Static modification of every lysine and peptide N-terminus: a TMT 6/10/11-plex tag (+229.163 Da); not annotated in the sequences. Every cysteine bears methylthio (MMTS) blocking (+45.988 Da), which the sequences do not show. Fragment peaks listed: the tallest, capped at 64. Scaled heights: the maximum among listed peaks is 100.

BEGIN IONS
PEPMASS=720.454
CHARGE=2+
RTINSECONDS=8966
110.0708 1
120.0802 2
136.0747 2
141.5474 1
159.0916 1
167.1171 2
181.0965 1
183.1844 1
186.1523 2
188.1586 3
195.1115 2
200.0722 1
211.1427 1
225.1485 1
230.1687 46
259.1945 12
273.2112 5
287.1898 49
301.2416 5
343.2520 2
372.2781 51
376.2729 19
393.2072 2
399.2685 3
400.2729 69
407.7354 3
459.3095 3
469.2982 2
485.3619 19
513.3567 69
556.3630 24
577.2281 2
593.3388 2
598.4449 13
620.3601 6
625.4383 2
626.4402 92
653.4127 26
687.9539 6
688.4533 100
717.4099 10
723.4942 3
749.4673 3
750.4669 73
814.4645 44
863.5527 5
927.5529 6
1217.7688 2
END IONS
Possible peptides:
  GLLLPPPM[+15.9949]K [99%]
Mods: oxidation on M8 | Formula: C62[13C]8H120N12[15N]2O15S | Explained intensity: 93% | Bonds covered: 7 of 8 | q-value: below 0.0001
Assignments: 167.1171 -> int PP-28 | 195.1115 -> int PP | 211.1427 -> int LP | 230.1687 -> intact tag | 259.1945 -> a1 | 287.1898 -> b1 | 372.2781 -> a2 | 376.2729 -> y1 | 400.2729 -> b2 | 407.7354 -> y5^2 | 459.3095 -> y2-64 | 485.3619 -> a3 | 513.3567 -> b3 | 556.3630 -> y3-64 | 598.4449 -> a4 | 620.3601 -> y3 | 626.4402 -> b4 | 653.4127 -> y4-64 | 688.4533 -> p-64^2 | 717.4099 -> y4 | 723.4942 -> b5 | 750.4669 -> y5-64 | 814.4645 -> y5 | 863.5527 -> y6-64 | 927.5529 -> y6

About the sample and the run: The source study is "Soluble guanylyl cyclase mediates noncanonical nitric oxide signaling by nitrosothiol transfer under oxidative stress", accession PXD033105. Organisms in this study: Mus musculus and Rattus norvegicus. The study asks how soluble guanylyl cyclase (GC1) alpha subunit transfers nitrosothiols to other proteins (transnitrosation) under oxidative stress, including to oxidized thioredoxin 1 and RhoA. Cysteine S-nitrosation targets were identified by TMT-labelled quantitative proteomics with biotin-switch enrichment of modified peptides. The enzyme used for digestion was trypsin. Spectrometer: Q Exactive HF.